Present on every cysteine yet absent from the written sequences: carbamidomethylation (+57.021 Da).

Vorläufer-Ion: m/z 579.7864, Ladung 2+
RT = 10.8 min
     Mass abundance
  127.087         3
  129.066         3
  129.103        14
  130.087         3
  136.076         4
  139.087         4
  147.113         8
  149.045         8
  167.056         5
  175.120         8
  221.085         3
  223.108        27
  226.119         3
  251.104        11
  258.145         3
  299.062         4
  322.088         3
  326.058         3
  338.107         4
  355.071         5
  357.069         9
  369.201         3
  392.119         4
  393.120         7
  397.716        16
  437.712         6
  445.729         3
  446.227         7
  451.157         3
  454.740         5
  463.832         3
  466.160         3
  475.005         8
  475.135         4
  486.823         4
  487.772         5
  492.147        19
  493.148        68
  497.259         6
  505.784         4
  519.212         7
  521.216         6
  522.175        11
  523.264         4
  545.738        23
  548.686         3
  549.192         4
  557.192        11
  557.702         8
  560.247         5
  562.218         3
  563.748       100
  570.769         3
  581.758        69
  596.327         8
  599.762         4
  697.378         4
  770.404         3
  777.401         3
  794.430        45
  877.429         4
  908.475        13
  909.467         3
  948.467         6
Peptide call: SYNPTVQGHR (99%)
Formula: C49H75N17O16 | Mass error: +0.4 ppm | Cleavages seen: 7 of 9 | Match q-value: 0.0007 | Neutral mass: 1157.558 Da | Order not fixed by the main ion series: S1-Y2, G8-H9
Interpreted peaks:
794.430	y7
223.108	a2
397.716	y7^2
908.475	y8
251.104	b2
175.120	y1
596.327	y5
446.227	y8-NH3^2
497.259	y4
454.740	y8^2
697.378	y6
136.076	Imm-Y
369.201	y3
777.401	y7-NH3

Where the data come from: Proteolysis: trypsin. Fragmentation was carried out by HCD, with LTQ Orbitrap Elite as the instrument.